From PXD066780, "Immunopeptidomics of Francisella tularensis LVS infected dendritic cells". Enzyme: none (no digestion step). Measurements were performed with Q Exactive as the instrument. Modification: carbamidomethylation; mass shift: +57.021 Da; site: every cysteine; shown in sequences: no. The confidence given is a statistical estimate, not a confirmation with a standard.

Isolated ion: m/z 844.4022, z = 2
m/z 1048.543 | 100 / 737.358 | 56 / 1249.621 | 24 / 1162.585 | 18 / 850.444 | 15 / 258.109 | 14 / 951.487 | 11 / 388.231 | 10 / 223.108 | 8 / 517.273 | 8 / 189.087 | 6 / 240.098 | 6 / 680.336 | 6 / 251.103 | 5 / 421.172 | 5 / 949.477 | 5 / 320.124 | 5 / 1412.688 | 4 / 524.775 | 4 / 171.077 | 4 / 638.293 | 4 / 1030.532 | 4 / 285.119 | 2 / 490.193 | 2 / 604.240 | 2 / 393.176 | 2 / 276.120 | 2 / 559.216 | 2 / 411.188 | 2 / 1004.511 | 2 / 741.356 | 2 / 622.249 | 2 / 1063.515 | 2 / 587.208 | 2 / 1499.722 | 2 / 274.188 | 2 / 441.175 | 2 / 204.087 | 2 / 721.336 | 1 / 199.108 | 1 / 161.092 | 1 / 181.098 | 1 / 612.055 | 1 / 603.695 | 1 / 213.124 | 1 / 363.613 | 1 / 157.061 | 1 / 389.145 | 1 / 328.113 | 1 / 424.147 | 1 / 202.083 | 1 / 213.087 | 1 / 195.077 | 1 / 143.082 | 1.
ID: TSSYSNPTIGYENRV - very strong, 99%
Explained intensity: 85%
Measured neutral mass: 1686.790 Da
Peak identities:
m/z 1048.543 | 100 y9 / 737.358 | 56 y6 / 1249.621 | 24 y11 / 1162.585 | 18 y10 / 850.444 | 15 y7 / 258.109 | 14 b3-18 / 951.487 | 11 y8 / 388.231 | 10 y3 / 223.108 | 8 internal SY-28 / 517.273 | 8 y4 / 189.087 | 6 b2 / 240.098 | 6 unknown / 680.336 | 6 y5 / 251.103 | 5 internal SY / 421.172 | 5 b4-18 / 949.477 | 5 unknown / 320.124 | 5 unknown / 1412.688 | 4 y12 / 524.775 | 4 y9^2 / 171.077 | 4 b2-18 / 638.293 | 4 unknown / 1030.532 | 4 y9-18 / 285.119 | 2 unknown / 490.193 | 2 unknown / 604.240 | 2 unknown / 393.176 | 2 unknown / 276.120 | 2 b3 / 559.216 | 2 unknown / 411.188 | 2 unknown / 1004.511 | 2 unknown / 741.356 | 2 y13-18^2 / 622.249 | 2 b6-18 / 1063.515 | 2 unknown / 587.208 | 2 unknown / 1499.722 | 2 y13 / 274.188 | 2 y2 / 441.175 | 2 unknown / 204.087 | 2 unknown / 721.336 | 1 unknown / 199.108 | 1 internal PT / 161.092 | 1 a2 / 181.098 | 1 internal PT-18 / 612.055 | 1 unknown / 603.695 | 1 unknown / 213.124 | 1 unknown / 363.613 | 1 unknown / 157.061 | 1 unknown / 389.145 | 1 unknown / 328.113 | 1 unknown / 424.147 | 1 unknown / 202.083 | 1 internal SN / 213.087 | 1 unknown / 195.077 | 1 unknown / 143.082 | 1 unknown.